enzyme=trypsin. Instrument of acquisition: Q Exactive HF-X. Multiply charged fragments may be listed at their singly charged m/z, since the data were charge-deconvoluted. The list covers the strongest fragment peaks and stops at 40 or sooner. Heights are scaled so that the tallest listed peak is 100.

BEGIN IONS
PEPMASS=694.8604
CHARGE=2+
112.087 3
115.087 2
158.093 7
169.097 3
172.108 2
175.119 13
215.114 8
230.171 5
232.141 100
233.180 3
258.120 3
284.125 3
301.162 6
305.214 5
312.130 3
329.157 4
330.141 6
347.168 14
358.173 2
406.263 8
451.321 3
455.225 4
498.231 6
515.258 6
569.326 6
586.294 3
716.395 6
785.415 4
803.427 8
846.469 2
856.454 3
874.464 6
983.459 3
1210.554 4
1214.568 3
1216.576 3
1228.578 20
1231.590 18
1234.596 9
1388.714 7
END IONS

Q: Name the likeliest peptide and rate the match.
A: (tmtpro)-TYFSAPAN(deam)GR (prob. 99%)

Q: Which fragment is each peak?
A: 112.09 = Imm-R-NH3 | 158.09 = y1-NH3 | 169.10 = AP internal | 175.12 = y1 | 215.11 = y2-NH3 | 232.14 = y2 | 284.13 = PAN(deam) internal | 305.21 = cleaved tag | 329.16 = y3-H2O | 330.14 = y3-NH3 | 347.17 = y3 | 406.26 = b1 | 498.23 = y5-NH3 | 515.26 = y5 | 569.33 = b2 | 586.29 = y6 | 716.40 = b3 | 785.42 = b4-H2O | 803.43 = b4 | 846.47 = a5 | 856.45 = b5-H2O | 874.46 = b5 | 983.46 = y9 | 1388.71 = precursor